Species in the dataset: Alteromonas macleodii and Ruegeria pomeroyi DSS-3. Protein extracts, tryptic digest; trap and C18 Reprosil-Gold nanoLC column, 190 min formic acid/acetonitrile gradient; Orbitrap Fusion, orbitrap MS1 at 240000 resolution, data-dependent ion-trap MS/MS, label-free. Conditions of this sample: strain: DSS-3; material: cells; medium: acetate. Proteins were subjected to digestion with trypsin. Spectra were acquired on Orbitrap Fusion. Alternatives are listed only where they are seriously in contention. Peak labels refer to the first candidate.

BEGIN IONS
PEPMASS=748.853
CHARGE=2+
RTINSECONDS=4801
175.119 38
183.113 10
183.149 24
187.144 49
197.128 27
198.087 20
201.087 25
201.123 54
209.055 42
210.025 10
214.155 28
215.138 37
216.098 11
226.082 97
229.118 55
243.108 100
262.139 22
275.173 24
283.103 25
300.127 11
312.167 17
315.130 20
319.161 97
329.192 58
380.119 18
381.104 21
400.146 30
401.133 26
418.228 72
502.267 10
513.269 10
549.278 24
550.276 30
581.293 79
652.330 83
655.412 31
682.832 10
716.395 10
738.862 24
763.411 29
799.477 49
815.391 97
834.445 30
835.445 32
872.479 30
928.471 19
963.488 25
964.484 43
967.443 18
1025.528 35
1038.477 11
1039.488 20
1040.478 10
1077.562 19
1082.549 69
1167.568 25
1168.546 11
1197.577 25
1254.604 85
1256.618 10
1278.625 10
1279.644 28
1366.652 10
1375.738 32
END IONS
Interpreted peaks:
y2 262.139
y3 319.161
y4 418.228
y5 581.293
y6 652.330
y7 815.391
y8 928.471
y9 1025.528
y9 2+ 513.269
y10 1082.549
y11 1197.577
y12 1254.604
b2 243.108
b3 300.127
y13-H2O 2+ 682.832
b2-NH3 226.082
b3-NH3 283.103
Assignment: NQGDGPIYAYVGDK, 0.99
Modifications: none | Matched intensity: 44% | Bonds covered: 11 of 13 | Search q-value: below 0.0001 | Source protein: Uncharacterized protein (SPO2243, Q5LR86) | Protein positions: 189-202 | Organism: Ruegeria pomeroyi | Order taken from the database: N1-Q2, D13-K14
Apparently also in the isolation window: QSSDIEATLGYPGR (2+, m/z 747.36): y1 175.119, b2 216.098, y3 329.192, y5 549.278, y7 763.411, y8 834.445, y9 963.488, y12 1278.625